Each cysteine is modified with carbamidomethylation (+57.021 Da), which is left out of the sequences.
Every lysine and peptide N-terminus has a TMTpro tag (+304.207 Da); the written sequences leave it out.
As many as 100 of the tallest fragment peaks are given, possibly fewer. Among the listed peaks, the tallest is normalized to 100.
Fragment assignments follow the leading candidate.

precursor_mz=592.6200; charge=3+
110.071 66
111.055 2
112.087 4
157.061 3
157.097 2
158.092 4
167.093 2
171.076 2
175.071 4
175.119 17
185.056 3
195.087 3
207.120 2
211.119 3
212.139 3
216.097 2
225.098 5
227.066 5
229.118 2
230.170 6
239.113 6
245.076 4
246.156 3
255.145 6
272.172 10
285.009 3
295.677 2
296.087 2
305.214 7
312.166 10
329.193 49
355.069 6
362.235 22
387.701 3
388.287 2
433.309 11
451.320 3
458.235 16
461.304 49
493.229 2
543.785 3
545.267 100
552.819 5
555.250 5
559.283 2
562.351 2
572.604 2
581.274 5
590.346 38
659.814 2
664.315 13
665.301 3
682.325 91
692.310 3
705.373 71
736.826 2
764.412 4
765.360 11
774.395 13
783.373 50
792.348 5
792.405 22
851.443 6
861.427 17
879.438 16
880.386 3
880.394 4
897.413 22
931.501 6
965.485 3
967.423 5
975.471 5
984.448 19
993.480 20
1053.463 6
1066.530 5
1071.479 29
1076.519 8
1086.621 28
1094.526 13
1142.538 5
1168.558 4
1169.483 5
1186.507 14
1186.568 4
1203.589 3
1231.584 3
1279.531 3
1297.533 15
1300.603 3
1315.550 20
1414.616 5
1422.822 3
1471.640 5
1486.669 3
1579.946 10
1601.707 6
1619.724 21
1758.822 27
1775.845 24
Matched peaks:
110.071 → immonium H
112.087 → immonium R-NH3
157.061 → int(SS-H2O)
158.092 → y1-NH3
175.071 → int(SS)
175.119 → y1
211.119 → int(TH-CO)
216.097 → int(NT)
225.098 → int(HS)
227.066 → int(ED-H2O)
229.118 → int(VE)
239.113 → int(TH)
245.076 → int(ED)
255.145 → y2-NH3
272.172 → y2
305.214 → tag ion
312.166 → y3-NH3
329.193 → y3
362.235 → b1
433.309 → a2
458.235 → y4
461.304 → b2
545.267 → y5
562.351 → a3
590.346 → b3
659.814 → b10++
664.315 → y6-H2O
665.301 → y6-NH3
682.325 → y6
705.373 → b4
764.412 → a5
765.360 → y7-H2O
774.395 → b5-H2O
783.373 → y7
792.405 → b5
851.443 → a6
861.427 → b6-H2O
879.438 → b6
880.394 → y8-NH3
897.413 → y8
965.485 → a7
967.423 → y9-NH3
975.471 → b7-H2O
984.448 → y9
993.480 → b7
1053.463 → y10-H2O
1066.530 → a8
1071.479 → y10
1076.519 → b8-H2O
1094.526 → b8
1169.483 → y11-NH3
1186.507 → y11
1203.589 → a9
1231.584 → b9
1297.533 → y12-H2O
1300.603 → b10-H2O
1315.550 → y12
1414.616 → y13
1486.669 → b12-H2O
1775.845 → precursor
Hits: {"GVEDSSNTHSEGPR": "99%"}
Mods: only the fixed ones
Calculated mass: 1774.8407 Da
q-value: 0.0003
Protein match: Proline-rich transmembrane protein 2 (Prrt2, D3ZFB6)
Organism: Rattus norvegicus
Order not shown by the fragments: none

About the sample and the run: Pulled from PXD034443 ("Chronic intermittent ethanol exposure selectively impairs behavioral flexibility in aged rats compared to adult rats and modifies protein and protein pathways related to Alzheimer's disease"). Sample organism: Rattus norvegicus. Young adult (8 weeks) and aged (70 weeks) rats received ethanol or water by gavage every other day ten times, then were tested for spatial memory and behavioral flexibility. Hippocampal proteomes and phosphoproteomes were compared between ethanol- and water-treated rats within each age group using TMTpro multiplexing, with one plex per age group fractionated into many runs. The sample: material: hippocampus; time: young adult (8 weeks old at start); extract: phosphopeptide enrichment; tmt mix: ethanol gavage and water gavage rats; fraction: 3. Peptides were produced with trypsin as the protease. MS/MS acquired on Q Exactive HF.